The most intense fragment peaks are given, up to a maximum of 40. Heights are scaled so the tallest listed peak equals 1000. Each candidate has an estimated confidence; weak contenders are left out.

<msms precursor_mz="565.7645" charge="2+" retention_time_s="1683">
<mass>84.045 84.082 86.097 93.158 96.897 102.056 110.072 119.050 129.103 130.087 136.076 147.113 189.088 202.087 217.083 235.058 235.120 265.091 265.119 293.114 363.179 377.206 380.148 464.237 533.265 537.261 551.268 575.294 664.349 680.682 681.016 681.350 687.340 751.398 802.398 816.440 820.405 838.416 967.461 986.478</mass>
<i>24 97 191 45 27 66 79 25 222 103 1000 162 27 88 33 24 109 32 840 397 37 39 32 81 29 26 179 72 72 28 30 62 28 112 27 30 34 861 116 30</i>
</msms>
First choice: YQ[Deamidated]SSLSSTEK 99%
Modifications: deamidation on Q2
Formula: C47H75N11O21
Calculated monoisotopic mass: 1129.5139 Da
Share of listed intensity explained: 86%
Bonds covered: 8 of 9
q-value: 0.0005
From protein: Endoplasmic reticulum aminopeptidase 1 (Erap1, Q9EQH2)
Position in protein: 778-787
Taxon: Mus musculus
Residues whose order the peaks leave open: T8-E9
What each peak is: [(84.05, "imm. E-18"), (84.08, "imm. K-17"), (86.10, "imm. L/I"), (102.06, "imm. E"), (129.10, "y1-18"), (130.09, "y1-17"), (136.08, "imm. Y"), (147.11, "y1"), (189.09, "ST internal"), (217.08, "Q[Deamidated]S internal"), (265.12, "a2"), (293.11, "b2"), (377.21, "y3"), (380.15, "b3"), (464.24, "y4"), (533.27, "y5-18"), (551.27, "y5"), (664.35, "y6"), (751.40, "y7"), (820.41, "y8-18"), (838.42, "y8"), (967.46, "y9")]

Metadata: Organism: Mus musculus. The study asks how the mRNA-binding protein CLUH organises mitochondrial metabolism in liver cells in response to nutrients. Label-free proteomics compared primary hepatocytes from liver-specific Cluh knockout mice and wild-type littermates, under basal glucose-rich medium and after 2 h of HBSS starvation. Conditions of this sample: material: primary hepatocytes; genotype: liver-specific Cluh knockout. Cleaved with trypsin. Mass spectrometer Q Exactive, fragmentation HCD.